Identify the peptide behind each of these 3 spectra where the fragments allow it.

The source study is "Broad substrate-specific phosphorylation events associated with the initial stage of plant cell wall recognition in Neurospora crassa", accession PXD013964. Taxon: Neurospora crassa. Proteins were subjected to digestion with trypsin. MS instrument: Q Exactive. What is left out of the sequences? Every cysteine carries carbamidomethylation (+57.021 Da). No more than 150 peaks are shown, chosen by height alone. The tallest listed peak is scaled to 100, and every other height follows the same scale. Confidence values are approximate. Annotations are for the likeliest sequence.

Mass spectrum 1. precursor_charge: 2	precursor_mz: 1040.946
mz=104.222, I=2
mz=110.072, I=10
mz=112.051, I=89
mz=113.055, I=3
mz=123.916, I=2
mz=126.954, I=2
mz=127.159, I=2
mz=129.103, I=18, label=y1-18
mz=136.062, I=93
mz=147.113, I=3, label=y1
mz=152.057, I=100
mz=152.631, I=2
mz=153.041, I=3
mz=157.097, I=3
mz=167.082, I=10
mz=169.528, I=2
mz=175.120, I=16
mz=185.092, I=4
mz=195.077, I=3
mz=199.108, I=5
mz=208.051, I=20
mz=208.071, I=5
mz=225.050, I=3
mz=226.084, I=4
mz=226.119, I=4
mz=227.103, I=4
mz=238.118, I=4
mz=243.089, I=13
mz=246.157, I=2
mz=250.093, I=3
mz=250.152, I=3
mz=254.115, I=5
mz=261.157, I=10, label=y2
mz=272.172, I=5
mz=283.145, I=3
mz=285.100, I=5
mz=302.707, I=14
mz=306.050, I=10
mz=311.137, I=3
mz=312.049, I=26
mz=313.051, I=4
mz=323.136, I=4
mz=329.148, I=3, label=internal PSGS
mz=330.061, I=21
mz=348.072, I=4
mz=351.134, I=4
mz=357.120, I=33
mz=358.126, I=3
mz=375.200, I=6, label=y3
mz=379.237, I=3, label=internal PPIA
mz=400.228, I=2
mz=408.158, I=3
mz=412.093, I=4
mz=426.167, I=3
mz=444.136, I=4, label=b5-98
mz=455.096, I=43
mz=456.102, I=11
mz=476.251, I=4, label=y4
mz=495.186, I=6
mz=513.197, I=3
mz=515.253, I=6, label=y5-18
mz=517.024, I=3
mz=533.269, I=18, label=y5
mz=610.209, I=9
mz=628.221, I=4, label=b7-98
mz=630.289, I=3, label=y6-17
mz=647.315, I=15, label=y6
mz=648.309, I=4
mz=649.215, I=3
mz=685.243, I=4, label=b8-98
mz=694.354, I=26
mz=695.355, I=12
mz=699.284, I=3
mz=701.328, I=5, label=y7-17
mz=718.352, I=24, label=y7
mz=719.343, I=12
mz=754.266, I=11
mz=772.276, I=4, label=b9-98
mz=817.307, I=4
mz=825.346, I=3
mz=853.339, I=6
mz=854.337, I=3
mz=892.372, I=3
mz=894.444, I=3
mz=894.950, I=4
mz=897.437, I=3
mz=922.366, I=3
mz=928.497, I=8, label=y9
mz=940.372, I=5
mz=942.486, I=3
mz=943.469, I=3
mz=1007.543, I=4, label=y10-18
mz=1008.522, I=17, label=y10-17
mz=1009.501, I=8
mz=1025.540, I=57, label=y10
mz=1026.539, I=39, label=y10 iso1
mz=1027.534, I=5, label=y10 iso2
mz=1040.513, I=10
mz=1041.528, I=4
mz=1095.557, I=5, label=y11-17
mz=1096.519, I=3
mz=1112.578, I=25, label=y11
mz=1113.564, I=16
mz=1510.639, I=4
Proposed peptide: DGSDS(ph)PSGSVSPPIANGTNNK (confidence 0.60); alternatively DGSDSPSGS(ph)VSPPIANGTNNK (confidence 0.25); alternatively DGSDSPS(ph)GSVSPPIANGTNNK (confidence 0.10)
The doubt is over which residue is modified.
Taxon: Neurospora crassa

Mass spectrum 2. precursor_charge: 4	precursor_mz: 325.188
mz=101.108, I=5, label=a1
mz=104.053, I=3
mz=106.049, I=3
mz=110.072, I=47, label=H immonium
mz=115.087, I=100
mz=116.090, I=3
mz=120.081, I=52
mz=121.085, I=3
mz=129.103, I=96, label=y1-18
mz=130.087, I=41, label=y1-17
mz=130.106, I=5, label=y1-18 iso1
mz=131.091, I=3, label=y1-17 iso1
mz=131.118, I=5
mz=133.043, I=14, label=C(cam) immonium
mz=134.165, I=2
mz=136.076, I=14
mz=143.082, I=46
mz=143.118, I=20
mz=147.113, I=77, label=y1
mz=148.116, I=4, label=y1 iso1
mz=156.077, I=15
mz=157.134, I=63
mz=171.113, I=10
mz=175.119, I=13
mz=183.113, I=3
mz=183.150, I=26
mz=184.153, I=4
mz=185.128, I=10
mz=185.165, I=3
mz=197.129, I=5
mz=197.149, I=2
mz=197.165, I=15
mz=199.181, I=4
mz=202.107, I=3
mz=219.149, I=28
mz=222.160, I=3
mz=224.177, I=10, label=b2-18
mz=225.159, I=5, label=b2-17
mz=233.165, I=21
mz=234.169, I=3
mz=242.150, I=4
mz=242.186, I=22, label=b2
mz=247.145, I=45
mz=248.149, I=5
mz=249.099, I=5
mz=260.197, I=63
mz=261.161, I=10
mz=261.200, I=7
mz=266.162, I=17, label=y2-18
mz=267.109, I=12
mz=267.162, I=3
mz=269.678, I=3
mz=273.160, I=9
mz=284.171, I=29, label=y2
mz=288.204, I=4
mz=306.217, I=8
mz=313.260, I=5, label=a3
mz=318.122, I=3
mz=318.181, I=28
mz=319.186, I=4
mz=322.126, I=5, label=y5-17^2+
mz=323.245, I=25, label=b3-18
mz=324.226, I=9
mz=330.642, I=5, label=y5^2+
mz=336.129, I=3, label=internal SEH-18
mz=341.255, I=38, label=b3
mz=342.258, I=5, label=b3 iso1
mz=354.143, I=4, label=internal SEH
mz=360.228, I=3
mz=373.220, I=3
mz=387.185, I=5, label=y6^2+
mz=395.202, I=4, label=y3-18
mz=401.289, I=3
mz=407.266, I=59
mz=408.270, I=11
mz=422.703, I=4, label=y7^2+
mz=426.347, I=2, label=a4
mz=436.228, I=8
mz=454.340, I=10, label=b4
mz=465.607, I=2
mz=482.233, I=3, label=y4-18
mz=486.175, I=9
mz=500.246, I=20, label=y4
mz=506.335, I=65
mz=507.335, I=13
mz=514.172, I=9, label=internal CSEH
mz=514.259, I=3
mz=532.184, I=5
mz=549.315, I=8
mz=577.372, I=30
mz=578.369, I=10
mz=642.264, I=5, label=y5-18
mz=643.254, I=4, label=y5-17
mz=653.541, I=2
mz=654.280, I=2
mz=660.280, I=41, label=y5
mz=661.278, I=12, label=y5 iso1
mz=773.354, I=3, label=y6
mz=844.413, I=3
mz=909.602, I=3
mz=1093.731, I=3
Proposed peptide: KLVIALCSEHK (confidence 0.99)
Modified residues: only the fixed ones
Intensity explained: 38%
Bonds covered: 8 of 10
Taxon: Neurospora crassa
Residues whose order the peaks leave open: K1-L2, S8-E9

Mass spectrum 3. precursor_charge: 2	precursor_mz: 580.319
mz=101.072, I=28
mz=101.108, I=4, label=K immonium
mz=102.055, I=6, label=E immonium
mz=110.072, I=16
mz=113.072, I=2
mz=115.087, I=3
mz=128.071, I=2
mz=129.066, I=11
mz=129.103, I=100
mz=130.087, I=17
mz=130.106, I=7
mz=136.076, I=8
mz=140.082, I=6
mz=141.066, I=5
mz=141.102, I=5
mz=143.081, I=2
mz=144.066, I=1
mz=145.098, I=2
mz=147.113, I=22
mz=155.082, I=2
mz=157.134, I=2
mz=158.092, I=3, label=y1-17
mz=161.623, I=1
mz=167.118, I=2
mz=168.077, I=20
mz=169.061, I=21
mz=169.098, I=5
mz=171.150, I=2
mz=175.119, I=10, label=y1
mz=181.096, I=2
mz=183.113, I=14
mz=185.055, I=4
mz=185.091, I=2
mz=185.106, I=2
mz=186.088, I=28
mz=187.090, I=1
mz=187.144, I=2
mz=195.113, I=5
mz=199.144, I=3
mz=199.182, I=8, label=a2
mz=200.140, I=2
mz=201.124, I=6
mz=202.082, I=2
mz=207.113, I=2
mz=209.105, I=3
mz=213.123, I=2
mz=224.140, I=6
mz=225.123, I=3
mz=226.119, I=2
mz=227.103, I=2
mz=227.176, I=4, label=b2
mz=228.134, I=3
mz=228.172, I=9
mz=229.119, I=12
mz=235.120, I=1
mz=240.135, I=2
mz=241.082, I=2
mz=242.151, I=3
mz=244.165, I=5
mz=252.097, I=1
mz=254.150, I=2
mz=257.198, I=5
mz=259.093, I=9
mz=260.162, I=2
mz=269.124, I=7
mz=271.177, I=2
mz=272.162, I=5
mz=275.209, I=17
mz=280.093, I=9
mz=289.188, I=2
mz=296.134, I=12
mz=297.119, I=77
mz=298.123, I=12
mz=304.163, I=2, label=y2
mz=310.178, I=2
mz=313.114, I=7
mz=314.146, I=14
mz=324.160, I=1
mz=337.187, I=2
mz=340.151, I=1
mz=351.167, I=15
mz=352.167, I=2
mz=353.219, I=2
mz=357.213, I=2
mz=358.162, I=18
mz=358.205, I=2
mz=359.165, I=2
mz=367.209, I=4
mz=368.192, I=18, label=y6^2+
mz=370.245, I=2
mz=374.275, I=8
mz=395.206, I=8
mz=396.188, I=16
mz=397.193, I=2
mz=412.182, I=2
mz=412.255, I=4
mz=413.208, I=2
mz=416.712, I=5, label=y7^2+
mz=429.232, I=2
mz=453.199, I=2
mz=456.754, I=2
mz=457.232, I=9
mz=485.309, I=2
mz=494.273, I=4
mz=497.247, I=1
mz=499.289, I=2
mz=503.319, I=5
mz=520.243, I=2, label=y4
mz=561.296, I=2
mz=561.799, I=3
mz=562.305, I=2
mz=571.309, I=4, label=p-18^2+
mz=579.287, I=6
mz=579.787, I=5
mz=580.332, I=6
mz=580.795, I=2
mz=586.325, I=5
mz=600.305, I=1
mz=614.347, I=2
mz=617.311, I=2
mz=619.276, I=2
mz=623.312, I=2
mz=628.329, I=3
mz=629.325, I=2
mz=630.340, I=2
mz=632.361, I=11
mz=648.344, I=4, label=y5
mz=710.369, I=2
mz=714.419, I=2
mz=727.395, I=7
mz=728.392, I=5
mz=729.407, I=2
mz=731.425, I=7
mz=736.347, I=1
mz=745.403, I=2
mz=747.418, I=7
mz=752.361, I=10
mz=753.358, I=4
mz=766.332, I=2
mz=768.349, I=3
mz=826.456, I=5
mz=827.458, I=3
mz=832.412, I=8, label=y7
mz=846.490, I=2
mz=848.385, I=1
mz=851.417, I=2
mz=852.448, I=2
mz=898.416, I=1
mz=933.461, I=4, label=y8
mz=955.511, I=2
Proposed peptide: IITPSKSEER (confidence 0.70)